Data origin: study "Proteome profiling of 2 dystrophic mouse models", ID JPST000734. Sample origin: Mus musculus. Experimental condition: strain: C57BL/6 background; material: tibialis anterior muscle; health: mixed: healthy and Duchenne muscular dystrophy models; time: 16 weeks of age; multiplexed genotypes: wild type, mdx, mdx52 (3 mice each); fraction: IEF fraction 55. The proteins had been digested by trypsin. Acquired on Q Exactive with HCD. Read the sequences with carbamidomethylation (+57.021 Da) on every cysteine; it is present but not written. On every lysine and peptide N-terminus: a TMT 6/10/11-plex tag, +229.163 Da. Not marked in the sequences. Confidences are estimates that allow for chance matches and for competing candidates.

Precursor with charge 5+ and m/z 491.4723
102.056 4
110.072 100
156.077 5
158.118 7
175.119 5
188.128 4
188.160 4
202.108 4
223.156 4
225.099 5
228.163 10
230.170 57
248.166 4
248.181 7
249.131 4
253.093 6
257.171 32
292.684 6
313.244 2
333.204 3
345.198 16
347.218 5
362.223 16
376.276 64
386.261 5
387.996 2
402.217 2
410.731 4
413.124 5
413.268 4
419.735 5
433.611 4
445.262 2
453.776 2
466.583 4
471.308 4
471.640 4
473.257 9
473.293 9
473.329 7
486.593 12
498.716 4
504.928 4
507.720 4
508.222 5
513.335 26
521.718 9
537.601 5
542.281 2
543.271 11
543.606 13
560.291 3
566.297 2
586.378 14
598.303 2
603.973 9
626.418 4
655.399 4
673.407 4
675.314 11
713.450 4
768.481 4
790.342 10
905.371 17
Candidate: DQSDDDHLKDLSLHK
Assignment confidence: 0.99
Next best: none
Formula: C97[13C]12H176N25[15N]3O35 | Calculated mass: 2452.3167 Da | Backbone bonds with an ion: 14 of 14 | Protein match: Phospholipid-transporting ATPase ABCA1 (Abca1, P41233) | Location: 2223-2237 | Order not fixed by the main ion series: none
What each peak is: y1 +K = 376.28; y2 +H = 513.34; y2^2+ = 257.17; y3 +L = 626.42; y4 +S = 713.45; y7^3+ +KDL = 433.61; y8^3+ +L = 471.31; b1 +D = 345.20; b2 +Q = 473.26; b3 +S = 560.29; b4 +D = 675.31; b5 +D = 790.34; b6 +D = 905.37; b7^2+ +H = 521.72; b9^3+ +LK = 504.93; b10^3+ +D = 543.27; b3-H2O = 542.28; a2 = 445.26; int. DH-CO = 225.10; int. DH = 253.09; int. KD = 473.29; int. LKD = 586.38; int. KDLS = 673.41; Imm-H = 110.07; whole tag = 230.17; y8^3+ M+1 = 471.64; b10^3+ M+1 = 543.61